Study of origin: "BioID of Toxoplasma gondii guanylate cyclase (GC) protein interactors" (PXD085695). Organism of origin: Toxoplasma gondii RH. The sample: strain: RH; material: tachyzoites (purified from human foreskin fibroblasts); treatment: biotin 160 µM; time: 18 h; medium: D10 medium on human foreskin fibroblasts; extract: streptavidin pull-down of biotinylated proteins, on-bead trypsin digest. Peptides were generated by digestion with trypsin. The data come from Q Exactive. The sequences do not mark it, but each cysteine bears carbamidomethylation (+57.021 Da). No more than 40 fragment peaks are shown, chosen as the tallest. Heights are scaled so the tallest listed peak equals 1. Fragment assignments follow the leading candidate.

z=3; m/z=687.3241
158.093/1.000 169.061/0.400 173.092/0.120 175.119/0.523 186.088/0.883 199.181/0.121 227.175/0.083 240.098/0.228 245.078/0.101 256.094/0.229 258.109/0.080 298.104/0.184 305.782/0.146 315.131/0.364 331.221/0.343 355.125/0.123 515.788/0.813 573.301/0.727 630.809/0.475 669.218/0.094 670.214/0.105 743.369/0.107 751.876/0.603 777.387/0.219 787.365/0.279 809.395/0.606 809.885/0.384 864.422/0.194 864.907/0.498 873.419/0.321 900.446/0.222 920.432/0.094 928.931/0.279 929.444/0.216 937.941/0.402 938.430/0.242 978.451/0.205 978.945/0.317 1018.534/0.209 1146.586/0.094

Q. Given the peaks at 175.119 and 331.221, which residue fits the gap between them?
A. They sit 156.102 apart, and that matches arginine (R) (residue mass 156.101).

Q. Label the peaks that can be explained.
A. 175.12 (y1); 331.22 (y2); 515.79 (y8++); 573.30 (y9++); 630.81 (y10++); 751.88 (y12++); 809.40 (y13++); 873.42 (y14++); 937.94 (y15++); 186.09 (b2); 315.13 (b3); 787.37 (y6-NH3); 900.45 (y7-NH3); 743.37 (y12-NH3++); 864.42 (y14-H2O++); 864.91 (y14-NH3++); 928.93 (y15-H2O++); 169.06 (b2-NH3); 298.10 (b3-NH3); 158.09 (a2); 199.18 (IL-CO internal); 227.18 (IL internal); 240.10 (EQ-H2O internal); 245.08 (DE internal); 258.11 (EQ internal)

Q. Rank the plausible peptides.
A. NAEQDELDDILSEQERR
Match confidence: very strong

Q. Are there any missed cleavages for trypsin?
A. 1, C-terminal to R16.

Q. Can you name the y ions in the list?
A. y1, y2, y8, y9, y10, y12, y13, y14 and y15.

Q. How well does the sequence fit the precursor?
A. Calculated m/z 687.3224 implies an error of +2.5 ppm.